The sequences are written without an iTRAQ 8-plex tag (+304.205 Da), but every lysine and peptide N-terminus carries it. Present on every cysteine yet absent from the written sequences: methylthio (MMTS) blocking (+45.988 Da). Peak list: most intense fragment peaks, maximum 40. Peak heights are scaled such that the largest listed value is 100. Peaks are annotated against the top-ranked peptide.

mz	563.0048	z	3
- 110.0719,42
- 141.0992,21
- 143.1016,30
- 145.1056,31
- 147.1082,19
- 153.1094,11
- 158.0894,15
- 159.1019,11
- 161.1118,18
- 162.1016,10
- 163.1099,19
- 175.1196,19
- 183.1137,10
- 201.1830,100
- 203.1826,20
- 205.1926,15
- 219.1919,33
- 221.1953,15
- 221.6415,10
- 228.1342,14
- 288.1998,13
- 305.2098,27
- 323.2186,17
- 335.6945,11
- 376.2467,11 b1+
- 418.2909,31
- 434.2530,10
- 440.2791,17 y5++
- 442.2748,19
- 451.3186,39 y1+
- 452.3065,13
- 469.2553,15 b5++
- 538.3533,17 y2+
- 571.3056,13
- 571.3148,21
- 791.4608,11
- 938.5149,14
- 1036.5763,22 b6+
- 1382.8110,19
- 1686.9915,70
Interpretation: ARFEEVLSK, probability 0.90
Modified residues: only the fixed ones
Theoretical neutral mass: 1685.9926 Da
Mass error: -0.0 ppm
Share of listed intensity explained: 14%
Bond coverage: 6 of 8
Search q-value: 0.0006
Protein match: Protein Niban 2 (NIBAN2, Q96TA1)
Position in protein: 285-293
Organism: Homo sapiens
Neutral mass: 1685.993 Da

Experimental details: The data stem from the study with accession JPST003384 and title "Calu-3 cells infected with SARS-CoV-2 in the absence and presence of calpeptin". Taxon: Homo sapiens. Conditions of this sample: strain: Calu-3; material: cells. Proteins were cut into peptides with trypsin. Mass spectrometer used: TripleTOF 5600.